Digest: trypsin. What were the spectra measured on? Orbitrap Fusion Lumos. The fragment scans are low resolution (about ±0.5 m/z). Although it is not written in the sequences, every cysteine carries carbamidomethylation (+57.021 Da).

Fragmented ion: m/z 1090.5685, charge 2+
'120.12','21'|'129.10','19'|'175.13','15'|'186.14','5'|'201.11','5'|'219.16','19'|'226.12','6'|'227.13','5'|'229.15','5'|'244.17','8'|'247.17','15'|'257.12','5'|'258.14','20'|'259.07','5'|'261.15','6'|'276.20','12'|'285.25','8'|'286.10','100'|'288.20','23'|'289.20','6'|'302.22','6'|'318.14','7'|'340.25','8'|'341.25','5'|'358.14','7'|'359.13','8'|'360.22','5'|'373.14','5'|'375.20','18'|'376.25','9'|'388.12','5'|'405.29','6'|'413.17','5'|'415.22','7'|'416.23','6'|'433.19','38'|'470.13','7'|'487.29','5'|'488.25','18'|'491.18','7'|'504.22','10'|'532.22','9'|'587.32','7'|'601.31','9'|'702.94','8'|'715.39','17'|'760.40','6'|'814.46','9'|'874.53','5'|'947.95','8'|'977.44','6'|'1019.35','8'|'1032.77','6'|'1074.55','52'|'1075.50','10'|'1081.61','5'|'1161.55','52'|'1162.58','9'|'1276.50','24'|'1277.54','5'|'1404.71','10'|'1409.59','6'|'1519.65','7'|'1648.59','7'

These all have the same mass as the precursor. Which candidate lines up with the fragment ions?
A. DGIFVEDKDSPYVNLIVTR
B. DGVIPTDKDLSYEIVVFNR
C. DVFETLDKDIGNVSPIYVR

A fits best.

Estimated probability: 0.99
Peak annotations:
175.13,y(1) +R
276.20,y(2) +T
375.20,y(3) +V
488.25,y(4) +I
601.31,y(5) +L
715.39,y(6) +N
814.46,y(7) +V
977.44,y(8) +Y
1074.55,y(9) +P
1161.55,y(10) +S
1276.50,y(11) +D
1404.71,y(12) +K
702.94,y(12)²⁺
1519.65,y(13) +D
760.40,y(13)²⁺
874.53,y(15)²⁺ +VE
947.95,y(16)²⁺ +F
286.10,b(3) +DGI
433.19,b(4) +F
532.22,b(5) +V
1019.35,b(9)
358.14,y(3)-NH3
415.22,b(4)-H2O
405.29,a(4)
504.22,a(5)
258.14,a(3) or y(2)-H2O
1081.61,p-H2O²⁺
120.12,Imm-F
1075.50,y(9) 13C
1162.58,y(10) 13C
1277.54,y(11) 13C